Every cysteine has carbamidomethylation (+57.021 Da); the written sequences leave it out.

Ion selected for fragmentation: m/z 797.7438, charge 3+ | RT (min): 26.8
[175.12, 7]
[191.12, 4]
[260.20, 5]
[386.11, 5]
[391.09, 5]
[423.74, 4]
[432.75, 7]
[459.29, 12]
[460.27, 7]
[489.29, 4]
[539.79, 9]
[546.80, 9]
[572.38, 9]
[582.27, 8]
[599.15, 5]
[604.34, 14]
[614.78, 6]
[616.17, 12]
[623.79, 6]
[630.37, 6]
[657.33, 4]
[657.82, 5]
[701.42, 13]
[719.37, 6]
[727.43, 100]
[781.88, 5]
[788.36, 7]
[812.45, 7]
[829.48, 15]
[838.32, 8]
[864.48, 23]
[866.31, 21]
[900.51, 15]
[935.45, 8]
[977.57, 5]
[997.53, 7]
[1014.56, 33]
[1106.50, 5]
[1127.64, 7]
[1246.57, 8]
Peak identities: 260.20 is y2, 459.29 is y5, 572.38 is y6, 582.27 is b12^2, 604.34 is b6, 623.79 is b13-18^2, 701.42 is y7, 719.37 is b7, 781.88 is b16^2, 812.45 is y8-17, 829.48 is y8, 900.51 is y9, 935.45 is b9, 997.53 is y10-17, 1014.56 is y10, 1106.50 is b11, 1127.64 is y11, 1246.57 is b13-18
Peptide: KAFSAVDTDGNGTINAQELGAALK
Assignment confidence: 99%
Monoisotopic mass: 2390.2078 Da
Mass error: +0.8 ppm
Share of listed intensity explained: 41%
Observed mass: 2390.210 Da

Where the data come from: The proteins were cleaved with trypsin. Acquisition: HCD on LTQ Orbitrap Velos.